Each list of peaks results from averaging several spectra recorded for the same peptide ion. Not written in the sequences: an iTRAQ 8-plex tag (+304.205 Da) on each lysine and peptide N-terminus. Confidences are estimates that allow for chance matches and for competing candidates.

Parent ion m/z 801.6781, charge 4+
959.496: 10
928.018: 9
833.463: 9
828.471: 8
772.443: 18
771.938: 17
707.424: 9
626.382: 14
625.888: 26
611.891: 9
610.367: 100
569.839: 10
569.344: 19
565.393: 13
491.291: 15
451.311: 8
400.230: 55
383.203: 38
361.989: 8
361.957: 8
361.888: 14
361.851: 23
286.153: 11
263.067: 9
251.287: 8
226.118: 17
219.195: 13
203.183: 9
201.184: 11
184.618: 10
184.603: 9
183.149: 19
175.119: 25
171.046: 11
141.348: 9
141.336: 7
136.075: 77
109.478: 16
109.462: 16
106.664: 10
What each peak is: 175.119 is y1 +R; 400.230 is y3 +PQ; 610.367 is y5 +PI; 491.291 is b1 +W; 569.344 is b4²⁺ +VDK; 625.888 is b5²⁺ +I; 707.424 is b6²⁺ +Y; 771.938 is b7²⁺ +E; 828.471 is b8²⁺ +L; 286.153 is y2-NH3; 383.203 is y3-NH3; 226.118 is PQ internal; 263.067 is M[+15.9949]D internal; 136.075 is Imm-Y; 569.839 is b4²⁺ isotope; 626.382 is b5²⁺ isotope; 772.443 is b7²⁺ isotope
Best match: WVDKIYELM[+15.9949]DAVDDYIPIPQR
Chance of being right: 99%
Mods: oxidation on M9
Monoisotopic mass: 3202.6834 Da
Intensity explained: 64%
Backbone bonds with an ion: 9 of 20
Protein match: Elongation factor Tu, chloroplastic (TUFA, P17745)
Protein's organism: Arabidopsis thaliana
Order taken from the database: V2-K4, M9-I16, P17-I18, P19-Q20

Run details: This sample is of Arabidopsis thaliana origin. Fragmentation mode: HCD.